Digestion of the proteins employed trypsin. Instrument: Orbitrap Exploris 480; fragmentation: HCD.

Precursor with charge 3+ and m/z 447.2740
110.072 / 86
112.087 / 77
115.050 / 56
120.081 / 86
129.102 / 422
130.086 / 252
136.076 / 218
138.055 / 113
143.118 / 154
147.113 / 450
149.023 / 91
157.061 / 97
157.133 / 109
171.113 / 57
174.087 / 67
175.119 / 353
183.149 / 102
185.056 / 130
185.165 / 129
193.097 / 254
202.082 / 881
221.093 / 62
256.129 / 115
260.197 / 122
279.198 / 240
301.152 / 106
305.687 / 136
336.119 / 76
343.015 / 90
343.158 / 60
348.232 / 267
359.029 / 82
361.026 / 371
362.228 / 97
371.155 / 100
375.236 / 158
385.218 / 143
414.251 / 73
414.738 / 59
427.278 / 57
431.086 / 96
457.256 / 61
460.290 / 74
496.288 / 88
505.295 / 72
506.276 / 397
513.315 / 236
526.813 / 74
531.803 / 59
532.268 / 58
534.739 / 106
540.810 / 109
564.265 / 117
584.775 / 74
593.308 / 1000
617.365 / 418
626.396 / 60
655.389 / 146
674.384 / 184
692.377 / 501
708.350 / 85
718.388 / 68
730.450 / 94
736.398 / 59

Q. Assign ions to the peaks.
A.
147.113: y1
260.197: y2
617.365: y7
730.450: y8
414.251: y9^2
385.218: b3
513.315: b4
305.687: b5^2
362.228: b6^2
505.295: b10^2
540.810: b11^2
129.102: y1-18
130.086: y1-17
526.813: y11-18^2
496.288: b4-17
531.803: b11-18^2
112.087: R-17 immonium

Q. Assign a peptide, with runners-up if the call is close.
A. RLDKPLGAASALK
Estimated confidence: very high
Could also be: none close
Another precursor seems to contribute: SNVSMSLR (2+, m/z 447.23): y1 175.119, b2 202.082, b3 301.152, y3 375.236, y4 506.276, y5 593.308, y6 692.377